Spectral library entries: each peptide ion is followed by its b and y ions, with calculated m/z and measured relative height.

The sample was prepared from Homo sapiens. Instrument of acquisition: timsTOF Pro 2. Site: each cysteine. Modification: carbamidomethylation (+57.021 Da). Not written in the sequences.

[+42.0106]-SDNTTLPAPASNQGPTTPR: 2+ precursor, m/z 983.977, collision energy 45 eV
272.1717	444	y2
359.1198	428	b3
460.1674	579	b4
561.2151	999	b5
571.3198	404	y5
628.3413	555	y6
674.2991	516	b6
756.3999	301	y7
771.3519	468	b7
842.3890	151	b8
870.4428	928	y8
957.4749	198	y9
1028.5120	317	y10
1125.5647	460	y11
1196.6018	516	y12
1293.6545	880	y13
1396.6339	476	b14
1406.7386	317	y14
1507.7864	460	y15

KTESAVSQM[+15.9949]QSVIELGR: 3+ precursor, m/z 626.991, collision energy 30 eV
474.2671	999	y4
489.7317	505	b9^2
587.3511	471	y5
616.3301	522	b6
686.4196	212	y6
703.3532	683	b13^2
703.3621	350	b7
773.4516	362	y7
831.4207	459	b8
901.5101	304	y8

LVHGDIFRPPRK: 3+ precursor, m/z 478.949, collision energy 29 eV
400.2667	357	y3
457.2902	769	y7^2
497.3195	303	y4
543.3143	684	y9^2
611.8438	999	y10^2
661.3780	563	y11^2
782.4196	54	b7
800.4890	315	y6
913.5731	327	y7
1085.6215	54	y9

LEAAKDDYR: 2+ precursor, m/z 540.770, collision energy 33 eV
314.1711	715	b3
338.1823	620	y2
568.2361	999	y4
696.3311	894	y5
767.3682	768	y6
838.4053	368	y7

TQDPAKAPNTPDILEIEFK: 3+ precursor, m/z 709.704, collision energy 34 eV
294.1812	285	y2
345.1405	359	b3
405.2112	285	b8^2
423.2238	342	y3
462.2327	314	b9^2
512.7565	310	b10^2
513.2303	257	b5
536.3079	290	y4
552.3028	999	y9^2
602.8266	807	y10^2
618.7964	310	b12^2
641.3253	236	b6
665.3505	171	y5
675.3384	265	b13^2
708.3745	449	y12^2
712.3624	155	b7
743.8930	461	y13^2
778.4345	412	y6
796.4017	347	b15^2
807.9405	306	y14^2
891.5186	41	y7
891.9855	579	y16^2
923.4581	281	b9
949.4989	371	y17^2
1006.5455	253	y8
1024.5059	228	b10
1103.5983	444	y9
1318.6890	224	y11
1415.7417	147	y12
1486.7788	232	y13

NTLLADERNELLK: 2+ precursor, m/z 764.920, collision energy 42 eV
216.0979	999	b2
260.1969	647	y2
329.1819	539	b3
442.2660	410	b4
502.3235	431	y4
513.3031	388	b5
628.3301	704	b6
757.3727	424	b7
772.4676	474	y6
901.5101	410	y7
913.4738	381	b8
1016.5371	165	y8
1087.5742	345	y9
1156.5593	496	b10
1200.6583	295	y10
1269.6433	510	b11
1313.7423	381	y11
1382.7274	489	b12

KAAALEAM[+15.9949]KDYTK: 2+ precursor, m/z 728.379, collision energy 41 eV
271.1765	999	b3
342.2136	597	b4
411.2238	815	y3
455.2976	815	b5
526.2507	678	y4
584.3402	471	b6
654.3457	620	y5
655.3774	597	b7
801.3811	321	y6
802.4128	735	b8
872.4182	597	y7
930.5077	551	b9
1001.4608	804	y8
1045.5347	115	b10
1114.5449	964	y9
1185.5820	218	y10
1208.5980	459	b11
1256.6191	804	y11
1309.6456	827	b12
1327.6562	838	y12

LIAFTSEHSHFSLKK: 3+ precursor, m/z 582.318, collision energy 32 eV
275.2078	442	y2
298.2125	731	b3
388.2918	449	y3
475.3239	326	y4
600.3120	565	y10^2
622.3923	369	y5
650.8359	934	y11^2
724.3701	449	y12^2
759.4512	405	y6
759.8886	999	y13^2
816.4307	622	y14^2
846.4832	818	y7
983.5421	239	y8
1112.5847	80	y9
1300.6644	232	y11

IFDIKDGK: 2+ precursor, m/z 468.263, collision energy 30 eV
261.1598	477	b2
319.1612	864	y3
447.2562	567	y4
560.3402	729	y5
675.3672	999	y6
732.3926	504	b6
789.4141	783	b7
822.4356	639	y7

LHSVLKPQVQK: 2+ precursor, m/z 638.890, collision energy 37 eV
251.1503	797	b2
338.1823	619	b3
437.2507	512	b4
550.3348	272	b5
599.3511	885	y5
678.4297	348	b6
727.4461	379	y6
840.5302	354	y7
939.5986	215	y8
1026.6306	999	y9

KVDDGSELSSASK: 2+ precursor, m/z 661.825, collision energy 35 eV
343.1976	299	b3
392.2140	116	y4
458.2245	384	b4
479.2460	250	y5
515.2460	272	b5
592.3301	219	y6
602.2780	357	b6
721.3727	112	y7
731.3206	227	b7
808.4047	89	y8
844.4047	205	b8
865.4261	388	y9
931.4367	268	b9
980.4531	201	y10
1018.4688	334	b10
1089.5059	254	b11
1095.4800	999	y11
1176.5378	308	b12
1194.5485	299	y12